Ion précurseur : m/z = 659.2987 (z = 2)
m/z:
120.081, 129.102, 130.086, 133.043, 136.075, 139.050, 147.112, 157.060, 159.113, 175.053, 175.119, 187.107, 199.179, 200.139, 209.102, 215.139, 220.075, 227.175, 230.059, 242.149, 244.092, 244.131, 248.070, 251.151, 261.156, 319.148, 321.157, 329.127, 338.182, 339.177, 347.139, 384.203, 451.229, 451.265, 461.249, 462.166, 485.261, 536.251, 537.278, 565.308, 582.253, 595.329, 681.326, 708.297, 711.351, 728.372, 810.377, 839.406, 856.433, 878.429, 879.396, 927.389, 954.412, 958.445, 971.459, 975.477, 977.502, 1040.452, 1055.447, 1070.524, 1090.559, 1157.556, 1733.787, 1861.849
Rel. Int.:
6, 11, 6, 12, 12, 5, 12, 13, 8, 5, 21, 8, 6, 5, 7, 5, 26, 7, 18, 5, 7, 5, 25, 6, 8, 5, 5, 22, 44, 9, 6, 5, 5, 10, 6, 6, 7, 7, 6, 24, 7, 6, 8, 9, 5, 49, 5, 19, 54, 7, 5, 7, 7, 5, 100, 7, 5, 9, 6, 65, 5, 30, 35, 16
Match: C(+57.02)SVDQYNLYR - 0.99
Mods: carbamidomethylation on C1 | Calculated mass: 1316.5819 Da | Intensity explained: 65% | Residues the ladder does not order: none
Matched peaks: a1 = 133.043, imm Y = 136.075, internal SV-CO = 159.113, y1 = 175.119, internal SV = 187.107, a2 = 220.075, b2-H2O = 230.059, internal DQ = 244.092, b2 = 248.070, y2-NH3 = 321.157, b3-H2O = 329.127, y2 = 338.182, b3 = 347.139, y3 = 451.265, b4 = 462.166, y4 = 565.308, y5-NH3 = 711.351, y5 = 728.372, y6-NH3 = 839.406, y6 = 856.433, y7 = 971.459, y8 = 1070.524, y9 = 1157.556
Probably mixed in: IQAQRPVVEMDGDEMTR, 3+, precursor 658.98. Ions: b2 = 242.149, y4 = 536.251, y6 = 708.297, y15 = 1733.787, y16 = 1861.849

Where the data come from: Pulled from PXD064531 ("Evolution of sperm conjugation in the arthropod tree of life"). Experimental condition: organism: Cuerna striata; material: spermatostyles (pooled from several males); extract: SDS-PAGE gel slice, in-gel tryptic digest; fraction: gel slice 2. Proteolysis: trypsin. Analysis was carried out on Orbitrap Fusion Lumos.